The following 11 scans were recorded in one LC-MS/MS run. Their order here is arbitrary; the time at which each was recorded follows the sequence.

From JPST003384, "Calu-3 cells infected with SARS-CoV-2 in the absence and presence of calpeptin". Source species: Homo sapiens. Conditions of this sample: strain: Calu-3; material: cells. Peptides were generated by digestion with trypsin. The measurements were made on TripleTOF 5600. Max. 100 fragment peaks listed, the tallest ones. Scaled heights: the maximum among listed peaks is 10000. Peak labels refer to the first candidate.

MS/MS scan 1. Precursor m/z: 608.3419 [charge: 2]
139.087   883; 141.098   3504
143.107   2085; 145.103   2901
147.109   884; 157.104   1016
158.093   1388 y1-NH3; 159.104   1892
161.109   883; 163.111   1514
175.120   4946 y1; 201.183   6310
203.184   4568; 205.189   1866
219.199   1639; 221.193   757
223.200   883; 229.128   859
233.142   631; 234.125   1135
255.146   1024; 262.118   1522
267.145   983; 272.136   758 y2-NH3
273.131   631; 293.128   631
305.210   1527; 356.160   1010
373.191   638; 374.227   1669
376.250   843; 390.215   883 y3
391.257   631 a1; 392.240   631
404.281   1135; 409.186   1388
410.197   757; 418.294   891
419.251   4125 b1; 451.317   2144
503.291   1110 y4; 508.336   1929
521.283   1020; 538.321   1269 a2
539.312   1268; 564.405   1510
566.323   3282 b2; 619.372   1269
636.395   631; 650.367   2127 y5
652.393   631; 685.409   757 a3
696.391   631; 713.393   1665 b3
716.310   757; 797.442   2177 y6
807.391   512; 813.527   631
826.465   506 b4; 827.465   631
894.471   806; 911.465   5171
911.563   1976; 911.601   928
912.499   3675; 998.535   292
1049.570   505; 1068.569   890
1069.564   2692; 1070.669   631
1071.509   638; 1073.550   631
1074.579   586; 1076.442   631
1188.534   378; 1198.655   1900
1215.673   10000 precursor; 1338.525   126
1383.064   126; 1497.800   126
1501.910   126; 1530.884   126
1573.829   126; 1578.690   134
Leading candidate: (itraq8)-NFFLTNR (highly likely, 95%)
Recorded at 39.4 min

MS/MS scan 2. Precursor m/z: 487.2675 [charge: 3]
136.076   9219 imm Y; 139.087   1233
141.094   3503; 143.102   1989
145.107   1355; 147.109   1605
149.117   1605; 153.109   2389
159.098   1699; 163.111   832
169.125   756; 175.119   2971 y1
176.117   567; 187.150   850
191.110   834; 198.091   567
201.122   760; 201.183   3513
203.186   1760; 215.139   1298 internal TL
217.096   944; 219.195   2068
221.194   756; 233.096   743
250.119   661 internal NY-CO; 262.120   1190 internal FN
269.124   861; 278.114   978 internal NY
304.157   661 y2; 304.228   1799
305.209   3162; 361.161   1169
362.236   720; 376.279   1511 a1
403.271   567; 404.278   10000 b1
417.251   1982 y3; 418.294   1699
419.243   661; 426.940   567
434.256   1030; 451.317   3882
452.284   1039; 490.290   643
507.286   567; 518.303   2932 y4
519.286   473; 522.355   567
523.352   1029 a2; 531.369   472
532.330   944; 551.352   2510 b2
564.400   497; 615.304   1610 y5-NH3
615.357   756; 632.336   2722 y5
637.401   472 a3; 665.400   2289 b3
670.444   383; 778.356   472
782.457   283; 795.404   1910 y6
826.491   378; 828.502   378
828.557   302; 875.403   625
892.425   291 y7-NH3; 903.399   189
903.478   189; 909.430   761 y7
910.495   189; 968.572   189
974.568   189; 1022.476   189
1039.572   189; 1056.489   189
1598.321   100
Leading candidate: (itraq8)-VFNYNTLER (almost certain, 99%)
Recorded at 41.1 min

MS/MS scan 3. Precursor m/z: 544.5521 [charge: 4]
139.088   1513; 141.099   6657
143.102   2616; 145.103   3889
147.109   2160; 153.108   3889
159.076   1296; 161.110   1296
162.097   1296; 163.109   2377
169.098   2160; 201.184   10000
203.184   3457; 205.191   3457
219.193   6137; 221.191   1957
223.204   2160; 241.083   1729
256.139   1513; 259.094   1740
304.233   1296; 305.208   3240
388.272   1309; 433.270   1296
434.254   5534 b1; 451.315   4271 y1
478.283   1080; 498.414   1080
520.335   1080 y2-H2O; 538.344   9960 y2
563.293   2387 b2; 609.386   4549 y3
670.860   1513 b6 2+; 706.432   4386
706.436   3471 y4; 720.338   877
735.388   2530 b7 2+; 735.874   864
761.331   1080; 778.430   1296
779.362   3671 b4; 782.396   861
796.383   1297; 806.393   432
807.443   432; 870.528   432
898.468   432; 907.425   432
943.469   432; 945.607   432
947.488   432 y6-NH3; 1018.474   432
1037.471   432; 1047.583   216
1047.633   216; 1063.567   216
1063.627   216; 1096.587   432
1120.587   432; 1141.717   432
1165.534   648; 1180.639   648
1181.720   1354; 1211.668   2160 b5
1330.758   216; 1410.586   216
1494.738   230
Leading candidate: (itraq8)-EETDK(itraq8)EEPASK(itraq8) (almost certain, 99%)
Recorded at 25.1 min

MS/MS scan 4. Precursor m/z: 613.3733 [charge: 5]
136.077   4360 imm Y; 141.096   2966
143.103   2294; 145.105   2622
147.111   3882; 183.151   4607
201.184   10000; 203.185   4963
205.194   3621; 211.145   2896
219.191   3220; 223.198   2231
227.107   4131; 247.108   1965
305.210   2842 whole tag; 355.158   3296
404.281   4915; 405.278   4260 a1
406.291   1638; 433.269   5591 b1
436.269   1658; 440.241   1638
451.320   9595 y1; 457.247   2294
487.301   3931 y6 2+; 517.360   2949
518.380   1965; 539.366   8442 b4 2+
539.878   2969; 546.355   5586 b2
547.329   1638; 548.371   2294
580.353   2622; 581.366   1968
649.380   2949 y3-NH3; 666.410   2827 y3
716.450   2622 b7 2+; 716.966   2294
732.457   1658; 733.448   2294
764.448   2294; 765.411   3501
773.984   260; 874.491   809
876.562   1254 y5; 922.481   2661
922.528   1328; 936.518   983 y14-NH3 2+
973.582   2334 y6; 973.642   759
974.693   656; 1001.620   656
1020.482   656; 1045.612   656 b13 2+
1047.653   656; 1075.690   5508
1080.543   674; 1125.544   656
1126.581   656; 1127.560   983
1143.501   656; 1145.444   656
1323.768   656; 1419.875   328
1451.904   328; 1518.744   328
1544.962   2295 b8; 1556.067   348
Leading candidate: (itraq8)-QLVK(itraq8)PEQLPIYTAPPLQSK(itraq8) (almost certain, 99%)
Recorded at 45.9 min

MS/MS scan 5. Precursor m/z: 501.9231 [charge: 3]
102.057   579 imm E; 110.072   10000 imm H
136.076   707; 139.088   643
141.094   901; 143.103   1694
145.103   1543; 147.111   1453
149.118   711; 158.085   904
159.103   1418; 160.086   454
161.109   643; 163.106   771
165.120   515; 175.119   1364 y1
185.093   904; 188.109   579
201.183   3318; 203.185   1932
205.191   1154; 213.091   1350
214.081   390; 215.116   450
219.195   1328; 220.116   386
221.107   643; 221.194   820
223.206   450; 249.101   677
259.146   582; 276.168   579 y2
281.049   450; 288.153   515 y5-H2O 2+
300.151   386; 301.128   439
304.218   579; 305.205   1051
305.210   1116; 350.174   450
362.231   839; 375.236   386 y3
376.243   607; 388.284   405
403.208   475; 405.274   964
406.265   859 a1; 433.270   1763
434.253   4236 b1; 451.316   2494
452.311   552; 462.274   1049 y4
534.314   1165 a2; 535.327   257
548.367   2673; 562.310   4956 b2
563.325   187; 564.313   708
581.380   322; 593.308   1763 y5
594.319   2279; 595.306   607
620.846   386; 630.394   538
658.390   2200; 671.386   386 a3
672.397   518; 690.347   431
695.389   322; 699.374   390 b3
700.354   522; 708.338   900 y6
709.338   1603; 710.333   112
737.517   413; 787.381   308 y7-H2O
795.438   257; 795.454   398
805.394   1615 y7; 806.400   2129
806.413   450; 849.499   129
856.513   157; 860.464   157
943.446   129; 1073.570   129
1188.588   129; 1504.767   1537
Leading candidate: (itraq8)-EQHPDMSVTR (almost certain, 99%)
Recorded at 24.1 min

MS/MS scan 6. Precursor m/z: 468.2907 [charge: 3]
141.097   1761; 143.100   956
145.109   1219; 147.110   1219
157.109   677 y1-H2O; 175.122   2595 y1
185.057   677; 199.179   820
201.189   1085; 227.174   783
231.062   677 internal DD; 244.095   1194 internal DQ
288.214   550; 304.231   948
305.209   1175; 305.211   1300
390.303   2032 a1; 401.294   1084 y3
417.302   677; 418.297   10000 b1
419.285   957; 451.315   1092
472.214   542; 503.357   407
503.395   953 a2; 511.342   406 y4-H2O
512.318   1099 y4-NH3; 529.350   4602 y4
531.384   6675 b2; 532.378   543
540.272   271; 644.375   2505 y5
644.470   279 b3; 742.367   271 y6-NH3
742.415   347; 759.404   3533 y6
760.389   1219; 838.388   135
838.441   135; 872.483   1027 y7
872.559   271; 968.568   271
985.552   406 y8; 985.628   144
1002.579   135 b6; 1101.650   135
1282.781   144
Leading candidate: (itraq8)-LLIDDQLLR (almost certain, 99%)
Recorded at 50.0 min

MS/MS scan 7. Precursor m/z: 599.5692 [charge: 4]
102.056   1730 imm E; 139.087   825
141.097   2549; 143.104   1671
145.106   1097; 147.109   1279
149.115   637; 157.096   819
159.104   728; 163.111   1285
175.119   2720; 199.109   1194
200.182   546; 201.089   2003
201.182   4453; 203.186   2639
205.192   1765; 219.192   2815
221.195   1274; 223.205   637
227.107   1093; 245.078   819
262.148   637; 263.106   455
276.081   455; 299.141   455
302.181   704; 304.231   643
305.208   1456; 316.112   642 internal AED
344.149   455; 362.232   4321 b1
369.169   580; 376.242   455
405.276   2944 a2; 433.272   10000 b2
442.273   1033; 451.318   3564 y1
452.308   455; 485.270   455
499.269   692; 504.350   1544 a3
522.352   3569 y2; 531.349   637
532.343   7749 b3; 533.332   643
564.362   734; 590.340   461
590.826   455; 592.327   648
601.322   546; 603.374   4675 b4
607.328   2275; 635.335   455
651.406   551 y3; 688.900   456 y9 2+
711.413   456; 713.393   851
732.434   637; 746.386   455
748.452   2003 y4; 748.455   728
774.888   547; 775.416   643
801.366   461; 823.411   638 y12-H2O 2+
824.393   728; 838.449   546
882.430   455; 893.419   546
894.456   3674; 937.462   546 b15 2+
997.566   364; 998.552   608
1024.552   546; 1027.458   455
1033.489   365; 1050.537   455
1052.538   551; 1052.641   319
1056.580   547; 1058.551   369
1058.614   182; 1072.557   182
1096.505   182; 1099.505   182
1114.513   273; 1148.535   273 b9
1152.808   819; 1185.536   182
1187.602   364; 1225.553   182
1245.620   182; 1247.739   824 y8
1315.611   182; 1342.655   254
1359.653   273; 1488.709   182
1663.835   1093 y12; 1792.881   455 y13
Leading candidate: (itraq8)-GAVAEDGDELRTEPEAK(itraq8) (almost certain, 99%)
Recorded at 31.9 min

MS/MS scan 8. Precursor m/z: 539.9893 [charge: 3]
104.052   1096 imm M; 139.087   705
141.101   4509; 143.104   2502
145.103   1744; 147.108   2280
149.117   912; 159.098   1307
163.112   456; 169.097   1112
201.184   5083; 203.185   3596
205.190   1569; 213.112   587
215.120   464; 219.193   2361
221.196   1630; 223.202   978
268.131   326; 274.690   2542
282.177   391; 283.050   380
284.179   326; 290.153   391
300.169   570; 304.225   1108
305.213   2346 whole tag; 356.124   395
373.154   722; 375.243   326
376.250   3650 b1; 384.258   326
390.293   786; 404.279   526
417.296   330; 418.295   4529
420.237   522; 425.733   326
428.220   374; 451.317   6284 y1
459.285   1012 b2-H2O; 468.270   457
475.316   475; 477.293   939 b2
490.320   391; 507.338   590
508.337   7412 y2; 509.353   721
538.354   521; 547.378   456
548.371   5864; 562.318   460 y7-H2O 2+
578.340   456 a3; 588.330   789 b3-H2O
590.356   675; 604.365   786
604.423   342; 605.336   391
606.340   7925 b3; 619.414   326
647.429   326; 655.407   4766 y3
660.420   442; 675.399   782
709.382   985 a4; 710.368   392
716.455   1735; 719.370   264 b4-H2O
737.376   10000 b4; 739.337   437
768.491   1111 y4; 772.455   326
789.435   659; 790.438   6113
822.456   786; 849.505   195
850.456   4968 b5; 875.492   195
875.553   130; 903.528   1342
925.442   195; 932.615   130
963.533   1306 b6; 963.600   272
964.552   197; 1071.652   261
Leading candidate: (itraq8)-ATEMLIFGK(itraq8) (almost certain, 99%)
Recorded at 47.9 min

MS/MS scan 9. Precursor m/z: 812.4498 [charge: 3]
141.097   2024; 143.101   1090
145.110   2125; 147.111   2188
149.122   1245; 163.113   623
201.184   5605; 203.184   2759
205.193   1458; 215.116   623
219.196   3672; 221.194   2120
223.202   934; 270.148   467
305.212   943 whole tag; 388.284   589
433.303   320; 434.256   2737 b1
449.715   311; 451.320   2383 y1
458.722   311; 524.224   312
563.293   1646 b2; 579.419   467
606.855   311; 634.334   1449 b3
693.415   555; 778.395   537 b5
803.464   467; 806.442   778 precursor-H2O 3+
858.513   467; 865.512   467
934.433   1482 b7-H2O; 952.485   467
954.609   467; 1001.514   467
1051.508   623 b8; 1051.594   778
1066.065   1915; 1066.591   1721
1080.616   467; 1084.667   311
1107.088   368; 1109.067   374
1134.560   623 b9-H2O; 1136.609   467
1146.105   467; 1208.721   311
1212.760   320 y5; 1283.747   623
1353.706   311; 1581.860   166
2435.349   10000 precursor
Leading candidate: (itraq8)-EEASGSSVTAEEAK(itraq8)K(itraq8) (almost certain, 99%)
Recorded at 28.3 min

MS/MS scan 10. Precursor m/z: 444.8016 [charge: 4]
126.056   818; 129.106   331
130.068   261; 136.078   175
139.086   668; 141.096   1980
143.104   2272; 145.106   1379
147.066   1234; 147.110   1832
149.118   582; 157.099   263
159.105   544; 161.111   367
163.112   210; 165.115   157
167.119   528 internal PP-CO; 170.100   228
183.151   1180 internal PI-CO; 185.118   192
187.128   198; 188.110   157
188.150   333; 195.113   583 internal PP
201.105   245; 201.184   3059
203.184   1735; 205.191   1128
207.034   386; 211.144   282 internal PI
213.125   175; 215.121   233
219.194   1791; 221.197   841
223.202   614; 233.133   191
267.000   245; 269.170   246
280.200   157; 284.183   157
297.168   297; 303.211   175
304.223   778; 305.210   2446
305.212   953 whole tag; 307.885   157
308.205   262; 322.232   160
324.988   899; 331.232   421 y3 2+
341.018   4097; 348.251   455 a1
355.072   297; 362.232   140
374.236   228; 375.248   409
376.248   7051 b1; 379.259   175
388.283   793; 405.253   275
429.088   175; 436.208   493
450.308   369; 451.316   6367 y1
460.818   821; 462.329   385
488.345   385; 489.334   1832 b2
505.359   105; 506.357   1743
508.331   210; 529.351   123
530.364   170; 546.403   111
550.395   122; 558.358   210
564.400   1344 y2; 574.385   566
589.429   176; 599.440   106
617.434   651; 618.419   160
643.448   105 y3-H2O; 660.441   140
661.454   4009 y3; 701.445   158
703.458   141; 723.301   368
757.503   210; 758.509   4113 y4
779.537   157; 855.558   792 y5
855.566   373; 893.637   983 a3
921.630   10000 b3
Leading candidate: (itraq8)-ALK(itraq8)PPPIK(itraq8) (almost certain, 99%)
Recorded at 33.5 min

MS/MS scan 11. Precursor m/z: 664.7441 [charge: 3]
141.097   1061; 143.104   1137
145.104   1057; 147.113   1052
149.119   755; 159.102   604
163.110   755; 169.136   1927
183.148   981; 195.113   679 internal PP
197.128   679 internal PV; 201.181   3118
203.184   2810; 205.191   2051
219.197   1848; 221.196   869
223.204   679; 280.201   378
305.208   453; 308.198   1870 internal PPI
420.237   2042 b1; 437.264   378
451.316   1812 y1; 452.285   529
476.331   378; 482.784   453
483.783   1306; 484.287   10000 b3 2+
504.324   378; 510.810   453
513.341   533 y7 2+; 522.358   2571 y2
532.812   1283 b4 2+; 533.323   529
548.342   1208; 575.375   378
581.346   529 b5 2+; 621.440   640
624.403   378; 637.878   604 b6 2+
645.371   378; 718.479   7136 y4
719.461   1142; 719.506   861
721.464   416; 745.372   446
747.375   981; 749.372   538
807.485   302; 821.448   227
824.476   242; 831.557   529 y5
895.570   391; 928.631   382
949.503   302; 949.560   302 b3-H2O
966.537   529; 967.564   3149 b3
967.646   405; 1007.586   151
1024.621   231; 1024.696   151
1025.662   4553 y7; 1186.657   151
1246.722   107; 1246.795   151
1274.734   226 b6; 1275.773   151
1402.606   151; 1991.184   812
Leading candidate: (itraq8)-DK(itraq8)DPPIPVAK(itraq8) (almost certain, 99%)
Recorded at 33.3 min